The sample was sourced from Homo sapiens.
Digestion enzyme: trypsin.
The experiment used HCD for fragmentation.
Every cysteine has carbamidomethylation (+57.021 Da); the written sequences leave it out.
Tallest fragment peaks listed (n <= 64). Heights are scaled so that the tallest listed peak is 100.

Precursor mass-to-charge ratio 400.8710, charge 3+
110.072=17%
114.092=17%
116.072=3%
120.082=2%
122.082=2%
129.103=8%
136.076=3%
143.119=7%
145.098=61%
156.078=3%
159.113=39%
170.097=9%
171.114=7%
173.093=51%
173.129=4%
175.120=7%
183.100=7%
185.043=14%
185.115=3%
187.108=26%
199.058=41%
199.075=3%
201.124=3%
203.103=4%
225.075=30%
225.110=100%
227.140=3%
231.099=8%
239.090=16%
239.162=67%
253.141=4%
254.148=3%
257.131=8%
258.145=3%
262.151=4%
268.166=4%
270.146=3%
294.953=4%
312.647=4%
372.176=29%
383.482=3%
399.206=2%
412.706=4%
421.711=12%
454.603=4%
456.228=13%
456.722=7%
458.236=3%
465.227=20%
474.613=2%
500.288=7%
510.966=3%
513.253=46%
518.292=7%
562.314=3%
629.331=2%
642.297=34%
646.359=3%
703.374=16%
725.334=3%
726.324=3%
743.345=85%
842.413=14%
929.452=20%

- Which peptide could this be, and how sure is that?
  1) TAVSVTQ[Deamidated]GGHSR - confident

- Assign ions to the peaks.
  110.072 (H immonium) | 143.119 (int(AV-CO)) | 145.098 (a(2)) | 159.113 (int(VS-CO)) | 171.114 (int(AV)) | 173.093 (b(2)) | 173.129 (int(VT-CO)) | 175.120 (y(1)) | 187.108 (int(VS)) | 201.124 (int(VT)) | 203.103 (int(TQ[Deamidated]-CO)) | 231.099 (int(TQ[Deamidated])) | 254.148 (b(3)-H2O) | 257.131 (y(5)^2+) | 258.145 (int(AVS)) | 262.151 (y(2)) | 312.647 (y(6)-H2O^2+) | 372.176 (y(7)^2+) | 412.706 (y(8)-H2O^2+) | 421.711 (y(8)^2+) | 456.228 (y(4)) | 465.227 (y(9)^2+) | 513.253 (y(5)) | 642.297 (y(6)) | 725.334 (y(7)-H2O) | 726.324 (y(7)-NH3) | 743.345 (y(7)) | 842.413 (y(8)) | 929.452 (y(9))

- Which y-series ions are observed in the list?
  y1, y2, y4, y5, y6, y7, y8 and y9.

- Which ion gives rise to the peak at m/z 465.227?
  The ion y(9)^2+ gives the peak at m/z 465.227; it corresponds to the last 9 residues (SVTQGGHSR), charge 2+.